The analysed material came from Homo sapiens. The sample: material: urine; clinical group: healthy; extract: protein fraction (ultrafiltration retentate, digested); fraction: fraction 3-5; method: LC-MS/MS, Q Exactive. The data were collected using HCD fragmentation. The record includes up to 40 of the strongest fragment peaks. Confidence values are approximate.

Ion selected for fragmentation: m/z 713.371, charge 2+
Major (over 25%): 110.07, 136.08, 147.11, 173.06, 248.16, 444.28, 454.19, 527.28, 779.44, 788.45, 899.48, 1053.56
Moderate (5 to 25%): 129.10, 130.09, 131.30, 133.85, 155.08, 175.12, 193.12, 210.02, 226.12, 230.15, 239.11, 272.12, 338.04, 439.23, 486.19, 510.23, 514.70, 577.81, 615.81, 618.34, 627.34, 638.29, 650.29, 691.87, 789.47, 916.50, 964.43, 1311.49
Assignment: [Carbamyl]-EVTHQGLSSPVTK
Estimated probability: 99%
Monoisotopic mass: 1424.7260 Da
Backbone bonds with an ion: 9 of 12
Neutral mass: 1424.727 Da
Annotated peaks: 248.16 [y2], 110.07 [imm H], 788.45 [y8], 527.28 [y10(2+)], 173.06 [b1], 444.28 [y4], 147.11 [y1], 899.48 [y9-NH3], 1053.56 [y10], 129.10 [y1-H2O], 916.50 [y9], 510.23 [b4], 638.29 [b5], 272.12 [b2], 230.15 [y2-H2O], 130.09 [y1-NH3], 239.11 [int. TH], 618.34 [y6], 964.43 [b9-H2O], 577.81 [y11(2+)], 627.34 [y12(2+)]